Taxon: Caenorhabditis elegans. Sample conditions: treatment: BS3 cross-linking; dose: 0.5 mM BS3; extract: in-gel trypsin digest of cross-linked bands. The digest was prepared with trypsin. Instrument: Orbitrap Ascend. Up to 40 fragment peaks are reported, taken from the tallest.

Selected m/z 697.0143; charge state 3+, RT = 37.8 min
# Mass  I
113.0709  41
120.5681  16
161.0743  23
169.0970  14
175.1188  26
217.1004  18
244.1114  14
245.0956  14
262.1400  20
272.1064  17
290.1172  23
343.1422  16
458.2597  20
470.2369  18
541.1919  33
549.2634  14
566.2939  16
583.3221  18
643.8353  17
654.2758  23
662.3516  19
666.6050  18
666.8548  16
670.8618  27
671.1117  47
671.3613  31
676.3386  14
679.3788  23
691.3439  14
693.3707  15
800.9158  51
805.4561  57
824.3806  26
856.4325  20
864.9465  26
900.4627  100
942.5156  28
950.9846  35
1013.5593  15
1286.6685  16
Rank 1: [Carbamidomethyl]-MTAQSQVSWAHPEYIKR
How sure: more likely than not
Alternatives: M[Carbamidomethyl]TAQSQVSWAHPEYIKR (less likely)
Source protein: Zinc finger protein sdc-3 (sdc-3, P34706) | Protein's organism: Caenorhabditis elegans | Neutral mass: 2088.021 Da
Assignments for the first candidate:
- 175.1188: y1 +R
- 805.4561: y6
- 942.5156: y7 +H
- 1013.5593: y8 +A
- 1286.6685: y10 +SW
- 643.8353: y10(2+)
- 693.3707: y11(2+) +V
- 800.9158: y13(2+) +SQ
- 864.9465: y14(2+) +Q
- 900.4627: y15(2+) +A
- 950.9846: y16(2+) +T
- 290.1172: b2 +[Carbamidomethyl]-MT
- 856.4325: y14-NH3(2+)
- 272.1064: b2-H2O
- 343.1422: b3-H2O
- 161.0743: a1
- 691.3439: parent-NH3(3+)